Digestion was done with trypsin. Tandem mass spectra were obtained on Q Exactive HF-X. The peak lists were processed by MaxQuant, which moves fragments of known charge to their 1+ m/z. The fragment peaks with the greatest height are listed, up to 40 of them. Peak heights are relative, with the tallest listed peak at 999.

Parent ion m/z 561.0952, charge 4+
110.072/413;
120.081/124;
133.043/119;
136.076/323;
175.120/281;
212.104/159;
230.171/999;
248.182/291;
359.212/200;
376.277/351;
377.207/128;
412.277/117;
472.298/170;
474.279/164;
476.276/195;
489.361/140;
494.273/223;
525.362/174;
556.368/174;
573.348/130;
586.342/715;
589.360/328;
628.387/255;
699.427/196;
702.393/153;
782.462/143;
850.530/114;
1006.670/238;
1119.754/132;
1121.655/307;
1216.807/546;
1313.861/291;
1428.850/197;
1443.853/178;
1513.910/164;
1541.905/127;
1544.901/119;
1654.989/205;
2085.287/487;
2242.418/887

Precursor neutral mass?
2240.352 Da; that is (m/z − 1.00728) times 4.

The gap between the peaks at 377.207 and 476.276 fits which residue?
Between the peaks lies a gap of 99.069, matching valine (V), for which the residue mass is 99.068.

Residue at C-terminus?
Residue: lysine (K).

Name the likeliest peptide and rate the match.
[+229.1629]-M[+15.9949]VIPNQPPLTATK[+229.1629]K[+229.1629]
Est. probability: 0.99

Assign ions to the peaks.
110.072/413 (unknown);
120.081/124 (unknown);
133.043/119 (unknown);
136.076/323 (unknown);
175.120/281 (unknown);
212.104/159 (unknown);
230.171/999 (tag ion);
248.182/291 (unknown);
359.212/200 (unknown);
376.277/351 (y1);
377.207/128 (b1);
412.277/117 (b2-CH4SO);
472.298/170 (unknown);
474.279/164 (unknown);
476.276/195 (b2);
489.361/140 (unknown);
494.273/223 (unknown);
525.362/174 (b3-CH4SO);
556.368/174 (unknown);
573.348/130 (unknown);
586.342/715 (unknown);
589.360/328 (b3);
628.387/255 (unknown);
699.427/196 (unknown);
702.393/153 (unknown);
782.462/143 (unknown);
850.530/114 (unknown);
1006.670/238 (y5);
1119.754/132 (y6);
1121.655/307 (unknown);
1216.807/546 (y7);
1313.861/291 (y8);
1428.850/197 (unknown);
1443.853/178 (unknown);
1513.910/164 (unknown);
1541.905/127 (unknown);
1544.901/119 (unknown);
1654.989/205 (unknown);
2085.287/487 (unknown);
2242.418/887 (unknown)

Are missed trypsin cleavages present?
After K13; 1 in total.

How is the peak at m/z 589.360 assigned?
The peak at m/z 589.360 is the ion b3, which here means the first 3 residues (MVI), charge 1+.

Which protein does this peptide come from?
Lipoma-preferred partner (LPP, Q93052), residues 164 to 177.

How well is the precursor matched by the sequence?
The theoretical value, m/z 561.0957, yields a relative error of -0.8 ppm.